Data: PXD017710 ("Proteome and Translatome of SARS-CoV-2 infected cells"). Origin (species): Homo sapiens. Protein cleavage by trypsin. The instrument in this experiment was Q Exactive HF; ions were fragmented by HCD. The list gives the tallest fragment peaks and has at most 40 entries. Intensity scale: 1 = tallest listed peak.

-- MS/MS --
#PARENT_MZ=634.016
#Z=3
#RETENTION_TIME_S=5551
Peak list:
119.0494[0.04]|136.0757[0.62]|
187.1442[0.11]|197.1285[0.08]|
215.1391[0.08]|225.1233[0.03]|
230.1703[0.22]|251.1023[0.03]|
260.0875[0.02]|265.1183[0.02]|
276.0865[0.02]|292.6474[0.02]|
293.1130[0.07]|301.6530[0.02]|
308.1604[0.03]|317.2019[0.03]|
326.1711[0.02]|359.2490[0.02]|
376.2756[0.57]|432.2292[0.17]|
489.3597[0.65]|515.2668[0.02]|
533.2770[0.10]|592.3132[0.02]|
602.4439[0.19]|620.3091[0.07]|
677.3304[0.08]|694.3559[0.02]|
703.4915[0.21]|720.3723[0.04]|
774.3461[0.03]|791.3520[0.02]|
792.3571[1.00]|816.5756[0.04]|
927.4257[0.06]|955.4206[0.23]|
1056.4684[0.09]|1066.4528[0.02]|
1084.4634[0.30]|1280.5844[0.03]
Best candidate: (tmt)-SDTSGDYEITLLK(tmt) (very high)
Mods: a TMT 6/10/11-plex tag on the N-terminus and a TMT 6/10/11-plex tag on K13; Chemical formula: C78[13C]8H140N16[15N]2O29; Bonds covered: 12 of 12; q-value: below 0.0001; Protein match: Annexin A3 (ANXA3, P12429); Organism: Homo sapiens
Annotated peaks:
136.0757 Imm-Y
187.1442 int IT-CO
197.1285 int IT-H2O
215.1391 int IT
230.1703 tag ion
260.0875 int SGD
265.1183 int YE-CO
293.1130 int YE
317.2019 b1
359.2490 y1-NH3
376.2756 y1
432.2292 b2
489.3597 y2
515.2668 b3-H2O
533.2770 b3
592.3132 a4
602.4439 y3
620.3091 b4
677.3304 b5
703.4915 y4
774.3461 b6-H2O
792.3571 b6
816.5756 y5
927.4257 a7
955.4206 b7
1056.4684 a8
1066.4528 b8-H2O
1084.4634 b8
1280.5844 b10-H2O